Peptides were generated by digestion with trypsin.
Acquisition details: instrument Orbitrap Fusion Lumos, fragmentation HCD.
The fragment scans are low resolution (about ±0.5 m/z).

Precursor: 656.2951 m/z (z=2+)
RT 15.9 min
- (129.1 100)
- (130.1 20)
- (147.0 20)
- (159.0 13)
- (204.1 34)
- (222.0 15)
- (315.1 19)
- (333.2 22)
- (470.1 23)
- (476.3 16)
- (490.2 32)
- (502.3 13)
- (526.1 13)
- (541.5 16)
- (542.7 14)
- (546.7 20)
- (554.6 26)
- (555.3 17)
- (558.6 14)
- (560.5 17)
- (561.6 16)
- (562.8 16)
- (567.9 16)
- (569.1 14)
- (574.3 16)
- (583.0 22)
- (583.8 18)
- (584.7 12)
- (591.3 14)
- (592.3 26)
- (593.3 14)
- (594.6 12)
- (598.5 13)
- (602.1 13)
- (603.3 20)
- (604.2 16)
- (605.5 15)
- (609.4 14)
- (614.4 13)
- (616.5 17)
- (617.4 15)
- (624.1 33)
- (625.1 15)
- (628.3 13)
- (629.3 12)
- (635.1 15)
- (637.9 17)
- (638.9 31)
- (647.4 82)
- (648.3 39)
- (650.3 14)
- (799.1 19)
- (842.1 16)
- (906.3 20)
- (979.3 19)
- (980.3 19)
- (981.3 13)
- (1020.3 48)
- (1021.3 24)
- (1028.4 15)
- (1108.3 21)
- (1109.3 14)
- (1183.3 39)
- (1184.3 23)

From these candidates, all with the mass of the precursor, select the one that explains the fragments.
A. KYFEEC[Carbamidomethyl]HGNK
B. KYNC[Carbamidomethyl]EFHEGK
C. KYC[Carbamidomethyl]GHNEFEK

B, peptide KYNC[Carbamidomethyl]EFHEGK. Matching b and y ions: 7 for A, 15 for B and 6 for C.

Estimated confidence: 0.99
Explained peaks:
129.1: y1-H2O
147.0: y1
204.1: y2
333.2: y3
470.1: y4
490.2: b7++
592.3: y9++
647.4: prec-H2O++
842.1: b6
906.3: y7
979.3: b7
1020.3: y8
1021.3: y8 13C
1108.3: b8
1109.3: b8 13C
1183.3: y9
1184.3: y9 13C